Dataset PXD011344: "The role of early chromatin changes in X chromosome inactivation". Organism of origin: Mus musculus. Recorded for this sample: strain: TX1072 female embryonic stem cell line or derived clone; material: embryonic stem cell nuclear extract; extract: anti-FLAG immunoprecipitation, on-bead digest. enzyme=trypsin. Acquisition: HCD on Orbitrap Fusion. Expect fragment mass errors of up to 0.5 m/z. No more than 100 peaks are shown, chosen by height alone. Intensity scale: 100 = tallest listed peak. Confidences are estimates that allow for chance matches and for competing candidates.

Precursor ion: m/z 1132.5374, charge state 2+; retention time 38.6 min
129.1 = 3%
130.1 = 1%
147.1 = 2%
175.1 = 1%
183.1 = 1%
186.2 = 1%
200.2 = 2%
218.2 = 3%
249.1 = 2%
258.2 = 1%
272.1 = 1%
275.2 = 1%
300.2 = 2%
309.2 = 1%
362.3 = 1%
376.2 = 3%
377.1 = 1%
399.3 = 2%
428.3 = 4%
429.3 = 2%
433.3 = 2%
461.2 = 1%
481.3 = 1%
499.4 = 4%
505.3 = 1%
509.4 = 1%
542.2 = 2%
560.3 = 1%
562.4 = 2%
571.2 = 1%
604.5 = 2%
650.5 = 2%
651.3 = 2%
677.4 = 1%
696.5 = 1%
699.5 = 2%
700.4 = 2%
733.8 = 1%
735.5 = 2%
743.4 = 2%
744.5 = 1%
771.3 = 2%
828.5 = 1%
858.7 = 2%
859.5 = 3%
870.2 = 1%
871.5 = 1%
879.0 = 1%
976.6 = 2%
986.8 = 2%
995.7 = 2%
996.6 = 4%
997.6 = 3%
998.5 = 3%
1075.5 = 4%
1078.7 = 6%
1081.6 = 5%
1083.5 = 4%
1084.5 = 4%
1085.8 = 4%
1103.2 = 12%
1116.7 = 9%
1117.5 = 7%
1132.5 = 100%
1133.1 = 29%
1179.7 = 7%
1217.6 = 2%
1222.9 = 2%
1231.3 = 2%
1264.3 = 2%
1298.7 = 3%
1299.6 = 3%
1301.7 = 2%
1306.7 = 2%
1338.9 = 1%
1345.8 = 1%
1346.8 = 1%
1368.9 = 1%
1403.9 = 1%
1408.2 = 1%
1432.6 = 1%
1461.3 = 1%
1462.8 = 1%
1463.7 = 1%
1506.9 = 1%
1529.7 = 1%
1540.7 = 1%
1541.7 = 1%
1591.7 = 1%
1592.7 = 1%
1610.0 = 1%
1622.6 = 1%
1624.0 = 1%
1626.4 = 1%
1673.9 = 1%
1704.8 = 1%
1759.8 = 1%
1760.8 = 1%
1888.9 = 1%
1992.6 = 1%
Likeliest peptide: MGGNTVIEGVNDRADMVETQK
Confidence: 90%
Elemental formula: C91H154N28O35S2
Calculated monoisotopic mass: 2263.0573 Da
Mass error: +1.3 ppm
Share of listed intensity explained: 11%
Bonds covered: 12 of 20
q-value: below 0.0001
Protein match: Unconventional myosin-Va (Myo5c, E9Q1F5)
Location: 288-308
Protein's organism: Mus musculus
Measured neutral mass: 2263.060 Da
What each peak is: 129.1 y1-H2O, 376.2 y3, 859.5 b9, 218.2 a3, 433.3 a5, 542.2 b6-H2O, 1306.7 y11, 995.7 b19^2, 147.1 y1, 604.5 y5, 735.5 y6, 560.3 b6, 505.3 y4, 258.2 y2-NH3, 461.2 b5, 275.2 y2, 377.1 y3 isotope, 1463.7 y13 isotope, 1462.8 y13, 1529.7 b15, 1591.7 y14, 1888.9 b18, 1592.7 y14 isotope, 1704.8 y15, 1759.8 b17, 1760.8 b17 isotope